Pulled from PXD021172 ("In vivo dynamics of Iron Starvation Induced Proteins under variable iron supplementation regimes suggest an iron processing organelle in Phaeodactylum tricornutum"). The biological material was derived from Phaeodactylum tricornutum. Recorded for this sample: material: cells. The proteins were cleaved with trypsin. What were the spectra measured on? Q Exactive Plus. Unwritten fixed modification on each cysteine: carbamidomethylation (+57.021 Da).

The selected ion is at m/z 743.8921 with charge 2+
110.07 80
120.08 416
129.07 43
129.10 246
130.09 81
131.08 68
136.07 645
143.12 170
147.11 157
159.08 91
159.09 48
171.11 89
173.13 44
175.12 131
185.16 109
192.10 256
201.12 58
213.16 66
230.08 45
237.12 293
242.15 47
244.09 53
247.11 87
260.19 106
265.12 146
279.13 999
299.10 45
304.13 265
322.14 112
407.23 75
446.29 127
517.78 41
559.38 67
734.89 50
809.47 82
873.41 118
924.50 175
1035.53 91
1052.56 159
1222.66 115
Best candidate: YTGLQDSYLSVIK
Confidence in the match: firm
Modified residues: none | Monoisotopic mass: 1485.7715 Da | Explained intensity: 63% | Bond coverage: 9 of 12 | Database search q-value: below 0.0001 | Species: Phaeodactylum tricornutum
What each peak is:
110.07 80 ?
120.08 416 ?
129.07 43 ?
129.10 246 y1-18
130.09 81 y1-17
131.08 68 int(TG-28)
136.07 645 imm(Y)
143.12 170 int(GL-28)
147.11 157 y1
159.08 91 int(TG)
159.09 48 ?
171.11 89 int(GL)
173.13 44 int(LS-28)
175.12 131 ?
185.16 109 int(VI-28)
192.10 256 ?
201.12 58 int(LS)
213.16 66 int(VI)
230.08 45 ?
237.12 293 a2
242.15 47 int(LQ)
244.09 53 int(QD)
247.11 87 b2-18
260.19 106 y2
265.12 146 b2
279.13 999 ?
299.10 45 ?
304.13 265 b3-18
322.14 112 b3
407.23 75 ?
446.29 127 y4
517.78 41 y9-18(2+)
559.38 67 y5
734.89 50 precursor-18(2+)
809.47 82 y7
873.41 118 ?
924.50 175 y8
1035.53 91 y9-17
1052.56 159 y9
1222.66 115 y11